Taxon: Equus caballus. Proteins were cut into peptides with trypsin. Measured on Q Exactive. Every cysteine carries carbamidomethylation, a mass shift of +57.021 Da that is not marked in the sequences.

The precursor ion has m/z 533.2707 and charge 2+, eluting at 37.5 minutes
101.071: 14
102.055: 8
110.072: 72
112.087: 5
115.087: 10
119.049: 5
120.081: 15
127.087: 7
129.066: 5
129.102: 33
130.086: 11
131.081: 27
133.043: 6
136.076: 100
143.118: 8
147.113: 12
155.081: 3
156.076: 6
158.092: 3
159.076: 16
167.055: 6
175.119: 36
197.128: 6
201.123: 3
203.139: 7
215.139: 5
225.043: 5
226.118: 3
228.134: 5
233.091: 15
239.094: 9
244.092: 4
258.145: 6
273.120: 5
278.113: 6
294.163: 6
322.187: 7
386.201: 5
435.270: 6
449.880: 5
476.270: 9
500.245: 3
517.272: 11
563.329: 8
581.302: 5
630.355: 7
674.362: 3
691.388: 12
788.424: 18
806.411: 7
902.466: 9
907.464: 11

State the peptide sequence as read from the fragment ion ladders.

The precursor, m/z 533.2707 with charge state 2+, has neutral mass 1064.527 Da.

From the C-terminus, the y series, with water plus one proton (19.018) as its origin:
y1 175.119: +156.101 = R
y2 322.187: +147.068 = F
y3 435.270: +113.083 = L/I
y4 563.329: +128.059 = Q
y5 691.388: +128.059 = Q
y6 806.411: +115.023 = D
y7 907.464: +101.053 = T
Delta (MH+ - last y): 158.07 = a gap (could be A + S, or G + T, in either order)

Partial sequence: [158.07 Da]TDQQLFR. L = Leu or Ile.

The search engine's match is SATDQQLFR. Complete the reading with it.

SA accounts for the 158.07 gap (calc. 158.069).
The peptide's calculated mass is 1064.525 Da.

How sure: 99%
Matched peaks: 175.119: y1, 322.187: y2, 435.270: y3, 563.329: y4, 691.388: y5, 806.411: y6, 907.464: y7, 159.076: b2, 158.092: y1-NH3, 674.362: y5-NH3, 131.081: a2, 101.071: imm(Q), 112.087: imm(R-NH3), 120.081: imm(F)
Likely co-fragmented peptide: YNGTLNLDR (2+), giving 278.113: b2, 517.272: y4, 630.355: y5, 788.424: y7, 902.466: y8